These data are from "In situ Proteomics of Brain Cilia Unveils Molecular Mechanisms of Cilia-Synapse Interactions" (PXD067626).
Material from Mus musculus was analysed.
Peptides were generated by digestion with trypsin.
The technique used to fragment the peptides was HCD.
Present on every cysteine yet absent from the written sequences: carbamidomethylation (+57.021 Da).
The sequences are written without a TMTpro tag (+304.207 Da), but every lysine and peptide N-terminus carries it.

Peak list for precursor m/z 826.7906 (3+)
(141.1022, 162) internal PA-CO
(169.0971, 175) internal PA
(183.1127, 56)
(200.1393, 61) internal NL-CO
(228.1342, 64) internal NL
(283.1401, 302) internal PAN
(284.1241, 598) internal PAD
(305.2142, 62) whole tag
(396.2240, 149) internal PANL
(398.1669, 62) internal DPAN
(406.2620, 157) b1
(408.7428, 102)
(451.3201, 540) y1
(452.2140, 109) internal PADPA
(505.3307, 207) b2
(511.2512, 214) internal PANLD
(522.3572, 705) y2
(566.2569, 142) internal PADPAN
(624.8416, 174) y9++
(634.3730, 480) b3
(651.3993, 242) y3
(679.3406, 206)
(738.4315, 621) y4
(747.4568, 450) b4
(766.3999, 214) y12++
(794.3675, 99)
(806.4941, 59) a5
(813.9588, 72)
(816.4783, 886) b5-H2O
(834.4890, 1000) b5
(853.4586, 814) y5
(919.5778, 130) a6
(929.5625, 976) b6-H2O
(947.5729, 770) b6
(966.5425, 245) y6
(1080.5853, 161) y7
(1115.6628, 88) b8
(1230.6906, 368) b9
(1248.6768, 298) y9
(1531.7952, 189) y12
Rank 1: TVELSIPADPANLDSEAK (prob. 0.99)
PTMs: only the fixed ones
Formula: C96[13C]14H182N22[15N]4O37
Monoisotopic mass: 2477.3510 Da
Mass error: -0.4 ppm
From protein: Acetyl-CoA carboxylase 1 (Acaca, Q5SWU9)
Location: 1991-2008
Taxon: Mus musculus
Observed mass: 2477.350 Da
Order not shown by the fragments: P7-A8, P10-A11